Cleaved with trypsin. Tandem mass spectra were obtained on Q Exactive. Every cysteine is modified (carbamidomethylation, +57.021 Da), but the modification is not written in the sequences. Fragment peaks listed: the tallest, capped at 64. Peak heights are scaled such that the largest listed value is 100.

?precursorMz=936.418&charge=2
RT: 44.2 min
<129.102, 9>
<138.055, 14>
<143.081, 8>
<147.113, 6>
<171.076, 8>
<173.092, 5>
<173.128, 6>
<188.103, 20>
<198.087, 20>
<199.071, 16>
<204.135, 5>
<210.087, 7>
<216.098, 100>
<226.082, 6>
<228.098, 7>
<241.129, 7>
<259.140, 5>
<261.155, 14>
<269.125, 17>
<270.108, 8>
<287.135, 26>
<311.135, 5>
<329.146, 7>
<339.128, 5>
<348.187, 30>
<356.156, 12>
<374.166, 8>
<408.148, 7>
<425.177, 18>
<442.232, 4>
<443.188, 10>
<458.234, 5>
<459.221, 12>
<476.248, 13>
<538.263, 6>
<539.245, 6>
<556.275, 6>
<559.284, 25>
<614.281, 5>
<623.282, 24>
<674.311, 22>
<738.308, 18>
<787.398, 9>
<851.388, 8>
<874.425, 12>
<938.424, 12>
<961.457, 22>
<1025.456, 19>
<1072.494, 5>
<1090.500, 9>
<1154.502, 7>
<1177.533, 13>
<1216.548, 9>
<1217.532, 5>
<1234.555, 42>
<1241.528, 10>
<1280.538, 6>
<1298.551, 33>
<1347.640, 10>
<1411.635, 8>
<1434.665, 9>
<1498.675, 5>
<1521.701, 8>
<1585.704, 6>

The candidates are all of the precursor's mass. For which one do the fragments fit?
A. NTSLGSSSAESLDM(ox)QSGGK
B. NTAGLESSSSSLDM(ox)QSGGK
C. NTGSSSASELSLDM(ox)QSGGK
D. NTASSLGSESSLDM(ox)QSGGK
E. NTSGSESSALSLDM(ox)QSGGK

D, which is NTASSLGSESSLDM(ox)QSGGK. Matched ions (b and y): 10 for A, 13 for B, 10 for C, 19 for D and 10 for E.

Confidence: 0.99
Assigned peaks: 129.102: y1-H2O+, 147.113: y1+, 173.092: int(TA), 188.103: a2+, 198.087: b2-H2O+, 199.071: b2-NH3+, 204.135: y2+, 216.098: b2+, 259.140: a3+, 261.155: y3+, 269.125: b3-H2O+, 270.108: b3-NH3+, 287.135: b3+, 348.187: y4+, 356.156: b4-H2O+, 374.166: b4+, 443.188: b5-H2O+, 458.234: y5-H2O+, 459.221: y5-NH3+, 476.248: y5+, 556.275: b6-H2O+, 559.284: y6-CH4SO+, 614.281: b7-NH3+, 623.282: y6+, 674.311: y7-CH4SO+, 738.308: y7+, 787.398: y8-CH4SO+, 851.388: y8+, 874.425: y9-CH4SO+, 938.424: y9+, 961.457: y10-CH4SO+, 1025.456: y10+, 1090.500: y11-CH4SO+, 1154.502: y11+, 1177.533: y12-CH4SO+, 1234.555: y13-CH4SO+, 1241.528: y12+, 1280.538: y13-H2O+, 1298.551: y13+, 1347.640: y14-CH4SO+, 1411.635: y14+, 1434.665: y15-CH4SO+, 1498.675: y15+, 1521.701: y16-CH4SO+, 1585.704: y16+